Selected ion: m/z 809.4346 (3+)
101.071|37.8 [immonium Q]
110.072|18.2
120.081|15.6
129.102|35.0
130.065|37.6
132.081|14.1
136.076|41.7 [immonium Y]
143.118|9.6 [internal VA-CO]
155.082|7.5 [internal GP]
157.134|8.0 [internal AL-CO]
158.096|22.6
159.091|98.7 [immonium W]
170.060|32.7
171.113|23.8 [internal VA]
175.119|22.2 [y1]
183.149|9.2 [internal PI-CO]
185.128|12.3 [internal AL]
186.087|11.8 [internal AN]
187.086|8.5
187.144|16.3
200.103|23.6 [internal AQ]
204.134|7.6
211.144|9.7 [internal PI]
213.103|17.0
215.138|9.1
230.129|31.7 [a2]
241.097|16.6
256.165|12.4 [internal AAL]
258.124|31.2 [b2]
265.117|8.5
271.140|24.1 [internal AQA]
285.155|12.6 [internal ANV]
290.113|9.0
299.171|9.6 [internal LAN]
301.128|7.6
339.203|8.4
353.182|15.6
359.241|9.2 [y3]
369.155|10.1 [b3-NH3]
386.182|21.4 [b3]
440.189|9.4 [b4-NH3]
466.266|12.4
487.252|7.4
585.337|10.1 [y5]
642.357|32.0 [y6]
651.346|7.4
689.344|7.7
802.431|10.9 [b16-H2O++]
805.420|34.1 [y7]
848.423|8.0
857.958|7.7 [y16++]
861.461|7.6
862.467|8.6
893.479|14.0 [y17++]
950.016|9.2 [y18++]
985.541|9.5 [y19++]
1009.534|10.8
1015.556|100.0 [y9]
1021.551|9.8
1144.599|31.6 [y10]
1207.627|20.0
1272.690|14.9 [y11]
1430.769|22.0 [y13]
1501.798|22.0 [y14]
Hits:
  WAQAALANVAGTKEPIYGPEAIR: 99%
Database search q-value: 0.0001
Protein: Ceramide-binding protein svf-1 (svf-1, Q7RX39)
Taxon: Neurospora crassa
Measured neutral mass: 2425.282 Da
Order taken from the database: W1-A2, N8-V9, G11-T12, P15-I16, P19-E20, A21-I22

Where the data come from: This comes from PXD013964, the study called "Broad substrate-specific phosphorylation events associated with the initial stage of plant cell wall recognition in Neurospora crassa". The sample is from Neurospora crassa. Conditions of this sample: strain: FGSC 2489; genotype: wild type; medium: Vogel's salts, pre-grown on 2% sucrose; treatment: glucomannodextrins; dose: 2 mM; time: 2 minute. The sample was digested using trypsin. The mass spectrometer used for acquisition was Q Exactive.